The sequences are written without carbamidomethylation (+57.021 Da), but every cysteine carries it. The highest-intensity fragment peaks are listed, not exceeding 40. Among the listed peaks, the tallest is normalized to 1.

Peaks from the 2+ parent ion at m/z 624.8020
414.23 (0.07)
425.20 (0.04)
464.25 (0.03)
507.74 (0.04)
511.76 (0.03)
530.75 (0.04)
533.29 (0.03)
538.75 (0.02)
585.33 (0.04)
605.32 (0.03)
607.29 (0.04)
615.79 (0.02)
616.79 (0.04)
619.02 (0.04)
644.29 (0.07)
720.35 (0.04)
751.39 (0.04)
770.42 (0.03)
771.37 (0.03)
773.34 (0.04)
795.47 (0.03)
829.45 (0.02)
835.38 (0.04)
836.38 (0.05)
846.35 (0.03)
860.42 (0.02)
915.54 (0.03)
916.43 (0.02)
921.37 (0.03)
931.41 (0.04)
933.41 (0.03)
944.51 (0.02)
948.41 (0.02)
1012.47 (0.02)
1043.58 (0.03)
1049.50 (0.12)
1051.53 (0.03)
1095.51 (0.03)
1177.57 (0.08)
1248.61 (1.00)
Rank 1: AQK(+86.04)DDPFWR, 0.90
Mods: hydroxyisobutyrylation on K3
Molecular formula: C57H81N15O17
Monoisotopic mass: 1247.5935 Da
Mass error: -3.2 ppm
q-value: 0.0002
Protein: Phospholipase B-like 1 (Plbd1, Q8VCI0)
Annotation:
1248.61  p
1049.50  y7
1177.57  y8
414.23  b3
644.29  b5
835.38  y6
720.35  y5
605.32  y4
615.79  p-18^2+

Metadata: The sample originates from Mus musculus. Experimental condition: material: kidney. Digested with trypsin. Which instrument? timsTOF Pro. Peaks come from MaxQuant's processed lists, in which most multiply charged fragments are given as 1+.